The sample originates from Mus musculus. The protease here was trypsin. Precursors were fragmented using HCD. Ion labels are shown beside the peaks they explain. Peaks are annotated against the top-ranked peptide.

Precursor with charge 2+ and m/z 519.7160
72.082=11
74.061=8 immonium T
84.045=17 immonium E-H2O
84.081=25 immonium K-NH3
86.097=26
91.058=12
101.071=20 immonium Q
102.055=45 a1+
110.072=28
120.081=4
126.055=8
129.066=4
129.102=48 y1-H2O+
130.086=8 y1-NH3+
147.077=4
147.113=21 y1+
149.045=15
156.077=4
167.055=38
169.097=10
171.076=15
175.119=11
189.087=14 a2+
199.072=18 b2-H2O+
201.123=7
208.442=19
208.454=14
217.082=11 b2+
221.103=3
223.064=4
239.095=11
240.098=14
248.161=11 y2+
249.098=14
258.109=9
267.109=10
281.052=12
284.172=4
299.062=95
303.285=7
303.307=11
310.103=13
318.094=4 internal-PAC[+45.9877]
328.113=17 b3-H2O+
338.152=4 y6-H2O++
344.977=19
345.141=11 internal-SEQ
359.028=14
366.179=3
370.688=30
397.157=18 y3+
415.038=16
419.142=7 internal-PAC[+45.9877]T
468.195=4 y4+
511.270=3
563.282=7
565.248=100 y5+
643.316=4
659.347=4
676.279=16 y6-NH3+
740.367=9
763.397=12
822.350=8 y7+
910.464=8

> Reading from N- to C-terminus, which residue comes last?
Lysine (K)

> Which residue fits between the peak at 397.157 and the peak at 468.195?
The observed gap, 71.038, agrees with the residue mass of alanine (A), 71.037.

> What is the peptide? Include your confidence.
  ESEQPAC[+45.9877]TK - 0.99